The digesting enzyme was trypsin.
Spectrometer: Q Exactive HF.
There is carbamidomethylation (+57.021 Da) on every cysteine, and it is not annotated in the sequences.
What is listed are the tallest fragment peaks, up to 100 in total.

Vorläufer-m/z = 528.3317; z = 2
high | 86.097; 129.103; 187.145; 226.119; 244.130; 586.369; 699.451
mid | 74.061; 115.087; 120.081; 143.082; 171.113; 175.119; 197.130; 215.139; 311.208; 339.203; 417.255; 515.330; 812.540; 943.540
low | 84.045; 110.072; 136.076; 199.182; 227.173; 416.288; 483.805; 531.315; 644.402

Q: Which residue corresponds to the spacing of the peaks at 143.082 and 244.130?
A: The spacing of 101.048 matches threonine (T), whose residue mass is 101.048.

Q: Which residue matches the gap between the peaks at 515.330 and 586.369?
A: For a gap of 71.039, the match is alanine (A), with residue mass 71.037.

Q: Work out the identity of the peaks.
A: 175.119 = y1 | 515.330 = y4 | 586.369 = y5 | 699.451 = y6 | 812.540 = y7 | 143.082 = b2 | 244.130 = b3 | 483.805 = y9-H2O^2 | 226.119 = b3-H2O | 339.203 = b4-H2O | 115.087 = a2 | 187.145 = int TI-CO | 197.130 = int TI-H2O | 215.139 = int TI | 74.061 = Imm-T | 86.097 = Imm-L/I

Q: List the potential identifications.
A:
* AATIIANILR (confidence 0.99)

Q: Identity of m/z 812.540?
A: The peak at m/z 812.540 is y7: the last 7 residues (IIANILR), charge 1+.

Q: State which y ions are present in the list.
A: y1, y4, y5, y6 and y7.

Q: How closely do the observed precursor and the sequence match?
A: Theoretical m/z = 528.3322, thus error = -1.0 ppm.

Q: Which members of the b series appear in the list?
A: b2 and b3.